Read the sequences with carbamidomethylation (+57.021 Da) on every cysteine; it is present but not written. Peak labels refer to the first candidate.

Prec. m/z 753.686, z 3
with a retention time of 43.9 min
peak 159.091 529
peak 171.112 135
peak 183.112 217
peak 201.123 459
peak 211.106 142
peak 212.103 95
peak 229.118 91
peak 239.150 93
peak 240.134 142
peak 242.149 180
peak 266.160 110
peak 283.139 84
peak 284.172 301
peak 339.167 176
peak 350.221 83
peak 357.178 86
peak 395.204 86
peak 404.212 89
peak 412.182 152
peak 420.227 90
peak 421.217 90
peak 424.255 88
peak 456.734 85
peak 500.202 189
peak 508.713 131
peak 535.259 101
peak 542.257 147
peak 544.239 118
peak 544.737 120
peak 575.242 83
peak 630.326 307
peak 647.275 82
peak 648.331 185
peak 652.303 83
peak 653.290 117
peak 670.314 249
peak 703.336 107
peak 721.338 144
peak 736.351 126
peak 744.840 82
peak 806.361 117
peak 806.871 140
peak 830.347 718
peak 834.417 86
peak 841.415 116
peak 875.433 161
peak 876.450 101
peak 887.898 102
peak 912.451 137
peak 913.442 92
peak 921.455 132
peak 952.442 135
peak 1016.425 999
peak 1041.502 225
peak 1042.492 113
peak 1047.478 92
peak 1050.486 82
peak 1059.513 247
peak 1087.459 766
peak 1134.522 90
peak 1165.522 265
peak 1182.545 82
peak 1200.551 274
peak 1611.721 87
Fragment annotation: {"imm(W)": 159.091, "a2": 201.123, "b2-H2O": 211.106, "internal-PN": 212.103, "b2": 229.118, "y2-H2O": 266.160, "internal-PNA": 283.139, "y2": 284.172, "b3-H2O": 339.167, "b3": 357.178, "y3-H2O": 395.204, "internal-PNAE": 412.182, "internal-QKY": 420.227, "b7-H2O++": 421.217, "b8-H2O++": 456.734, "y7-NH3++": 500.202, "y7++": 508.713, "y4": 542.257, "y8++": 544.239, "y8++ 13C": 544.737, "b5-H2O": 630.326, "b5": 648.331, "y5-H2O": 652.303, "y5-NH3": 653.290, "y5": 670.314, "y13++": 806.361, "y6": 830.347, "b7-H2O": 841.415, "y14++": 887.898, "b8-H2O": 912.451, "b8-NH3": 913.442, "y7": 1016.425, "b9-H2O": 1041.502, "b9-NH3": 1042.492, "b9": 1059.513, "y8": 1087.459, "y9-H2O": 1182.545, "y9": 1200.551, "y13": 1611.721}
Top candidate: EVQKYPNAELAWCQEEHK (high, 99%)
Modified residues: only the fixed ones
Bond coverage: 11 of 17
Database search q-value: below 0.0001
Source protein: 2-oxoglutarate dehydrogenase complex component E1 (OGDH, Q02218)
Position in protein: 944-961
Order not fixed by the main ion series: E1-V2, P6-E9, H17-K18

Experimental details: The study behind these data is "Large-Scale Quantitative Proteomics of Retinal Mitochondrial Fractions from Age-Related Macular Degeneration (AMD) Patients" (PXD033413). The sample analysed here came from Homo sapiens. Recorded for this sample: material: retinal pigment epithelium, organelle-enriched fraction; clinical group: no AMD (Minnesota Grading System stage 1). The sample was digested using trypsin. Acquisition instrument: Orbitrap Fusion Lumos.